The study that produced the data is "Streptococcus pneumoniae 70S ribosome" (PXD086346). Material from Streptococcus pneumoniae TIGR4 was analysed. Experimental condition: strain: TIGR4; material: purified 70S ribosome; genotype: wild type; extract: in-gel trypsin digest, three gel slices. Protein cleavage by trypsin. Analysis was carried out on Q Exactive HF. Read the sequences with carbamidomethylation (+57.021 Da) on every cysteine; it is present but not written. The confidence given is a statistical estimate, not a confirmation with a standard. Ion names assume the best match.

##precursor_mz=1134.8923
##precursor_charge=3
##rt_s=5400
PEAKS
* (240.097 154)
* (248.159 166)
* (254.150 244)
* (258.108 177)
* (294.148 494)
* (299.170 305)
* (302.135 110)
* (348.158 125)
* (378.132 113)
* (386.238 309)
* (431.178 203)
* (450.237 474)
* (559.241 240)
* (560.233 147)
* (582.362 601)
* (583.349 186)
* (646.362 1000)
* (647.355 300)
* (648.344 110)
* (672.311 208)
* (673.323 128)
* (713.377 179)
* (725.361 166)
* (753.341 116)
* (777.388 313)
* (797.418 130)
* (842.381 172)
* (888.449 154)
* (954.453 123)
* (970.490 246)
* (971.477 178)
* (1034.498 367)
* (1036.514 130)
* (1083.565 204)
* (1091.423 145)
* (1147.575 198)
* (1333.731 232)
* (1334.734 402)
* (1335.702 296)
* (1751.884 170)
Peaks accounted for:
294.148: y2 +M(+15.99)K
450.237: y4 +GV
646.362: y6 +PV
777.388: y7 +M
1034.498: y9 +EQ
1147.575: y10 +L
302.135: b3 +SDV
431.178: b4 +E
559.241: b5 +Q
672.311: b6 +I
386.238: y4-CH4SO
582.362: y6-CH4SO
888.449: y8-NH3
1036.514: y19-H2O 2+
240.097: int EQ-H2O
254.150: int PVG
258.108: int EQ
Proposed peptide: SDVEQIQYVNHQAEESLTALLEQMPVGVM(+15.99)K (90%)
Modifications: oxidation on M29; Elemental formula: C146H236N38O51S2; Explained intensity: 55%; Cleavages seen: 10 of 29; Residues whose order the peaks leave open: S1-V3, Q7-L20, E22-Q23, P25-V26, G27-V28, M29-K30